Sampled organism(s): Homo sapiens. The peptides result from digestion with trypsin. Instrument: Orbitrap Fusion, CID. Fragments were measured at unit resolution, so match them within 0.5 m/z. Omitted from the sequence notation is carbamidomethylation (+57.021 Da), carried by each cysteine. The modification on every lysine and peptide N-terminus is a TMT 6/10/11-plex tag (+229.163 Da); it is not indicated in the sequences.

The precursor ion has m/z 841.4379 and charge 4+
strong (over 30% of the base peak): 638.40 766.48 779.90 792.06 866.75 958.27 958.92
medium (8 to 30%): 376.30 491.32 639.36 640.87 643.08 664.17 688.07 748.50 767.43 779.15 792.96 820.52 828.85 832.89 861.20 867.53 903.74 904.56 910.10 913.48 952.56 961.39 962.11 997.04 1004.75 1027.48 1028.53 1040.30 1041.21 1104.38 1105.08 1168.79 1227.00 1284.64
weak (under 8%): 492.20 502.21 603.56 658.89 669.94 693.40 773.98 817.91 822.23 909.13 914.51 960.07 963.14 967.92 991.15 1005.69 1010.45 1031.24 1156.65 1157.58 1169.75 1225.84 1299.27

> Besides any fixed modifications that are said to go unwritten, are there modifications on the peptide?
The answer is no.

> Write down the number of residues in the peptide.
Residue count: 23.

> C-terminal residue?
K = lysine.

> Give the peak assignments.
638.40 is y3 | 766.48 is y4 | 792.06 is b10^2+ | 1004.75 is b14^2+ | 961.39 is b13^2+ | 491.32 is y2 | 904.56 is b12^2+ | 1040.30 is b15^2+ | 639.36 is y3 isotope | 748.50 is b9^2+ or y4-H2O | 376.30 is y1 | 1168.79 is b17^2+ | 1027.48 is y6 | 767.43 is y4 isotope | 1104.38 is b16^2+ | 643.08 is y8^2+ | 1284.64 is y8 | 913.48 is y5 | 1156.65 is y7 | 492.20 is y2 isotope | 1225.84 is b18^2+ | 1299.27 is b19^2+ | 914.51 is y5 isotope | 1031.24 is b15-H2O^2+ | 1157.58 is y7 isotope | 1010.45 is y6-NH3

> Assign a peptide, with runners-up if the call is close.
AKPTCTTYNSPQLSAQENFQFDK, probability 99%